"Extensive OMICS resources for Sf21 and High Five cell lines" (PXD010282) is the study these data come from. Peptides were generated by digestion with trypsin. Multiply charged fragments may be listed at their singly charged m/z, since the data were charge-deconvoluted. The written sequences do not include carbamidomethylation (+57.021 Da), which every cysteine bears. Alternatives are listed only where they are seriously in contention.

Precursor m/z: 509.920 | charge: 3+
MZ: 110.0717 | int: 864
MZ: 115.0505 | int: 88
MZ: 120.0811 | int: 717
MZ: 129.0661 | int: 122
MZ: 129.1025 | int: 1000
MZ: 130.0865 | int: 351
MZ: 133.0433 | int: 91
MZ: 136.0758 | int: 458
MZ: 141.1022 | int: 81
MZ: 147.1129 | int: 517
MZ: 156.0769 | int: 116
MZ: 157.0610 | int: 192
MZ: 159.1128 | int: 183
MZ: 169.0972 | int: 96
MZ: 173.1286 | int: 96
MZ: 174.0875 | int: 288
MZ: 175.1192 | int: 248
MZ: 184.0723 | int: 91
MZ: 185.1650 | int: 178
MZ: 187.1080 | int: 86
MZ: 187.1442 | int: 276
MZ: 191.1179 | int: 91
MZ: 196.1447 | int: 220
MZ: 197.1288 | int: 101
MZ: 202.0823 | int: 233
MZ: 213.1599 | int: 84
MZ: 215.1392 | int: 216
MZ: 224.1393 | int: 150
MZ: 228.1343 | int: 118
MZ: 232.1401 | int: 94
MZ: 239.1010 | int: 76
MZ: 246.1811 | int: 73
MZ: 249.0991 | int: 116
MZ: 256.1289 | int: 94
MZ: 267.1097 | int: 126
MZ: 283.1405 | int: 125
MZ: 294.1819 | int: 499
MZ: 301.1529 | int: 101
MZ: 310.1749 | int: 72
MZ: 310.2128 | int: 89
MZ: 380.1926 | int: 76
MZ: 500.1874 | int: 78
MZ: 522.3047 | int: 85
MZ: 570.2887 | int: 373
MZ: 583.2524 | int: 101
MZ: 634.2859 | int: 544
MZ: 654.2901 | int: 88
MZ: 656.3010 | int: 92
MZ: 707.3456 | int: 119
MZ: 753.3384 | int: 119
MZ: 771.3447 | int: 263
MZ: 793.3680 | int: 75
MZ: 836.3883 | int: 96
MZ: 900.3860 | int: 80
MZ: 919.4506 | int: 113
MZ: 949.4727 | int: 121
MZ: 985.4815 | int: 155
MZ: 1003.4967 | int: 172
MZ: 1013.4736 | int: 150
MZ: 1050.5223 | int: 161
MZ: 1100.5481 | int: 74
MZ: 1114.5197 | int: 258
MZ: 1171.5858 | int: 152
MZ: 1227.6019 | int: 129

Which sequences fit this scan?
  NSVLTLEHPNM[+15.9949]EK (0.99)

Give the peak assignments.
immonium H at 110.0717, y_1-H2O at 129.1025, y_1-NH3 at 130.0865, y_1 at 147.1129, a_2 at 174.0875, b_2-H2O at 184.0723, b_2 at 202.0823, b_3-H2O at 283.1405, b_3 at 301.1529, int LEH at 380.1926, y_5-CH4SO at 570.2887, y_5 at 634.2859, y_6-CH4SO at 707.3456, y_6-H2O at 753.3384, y_6 at 771.3447, y_7-CH4SO at 836.3883, y_7 at 900.3860, y_8-CH4SO at 949.4727, y_8 at 1013.4736, y_9-CH4SO at 1050.5223, y_9 at 1114.5197, y_10 at 1227.6019

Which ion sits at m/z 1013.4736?
Ion y_8 is the peak at m/z 1013.4736: the last 8 residues (LEHPNMEK), charge 1+.

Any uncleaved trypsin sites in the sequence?
No missed cleavages.

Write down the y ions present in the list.
y1, y5, y6, y7, y8, y9 and y10.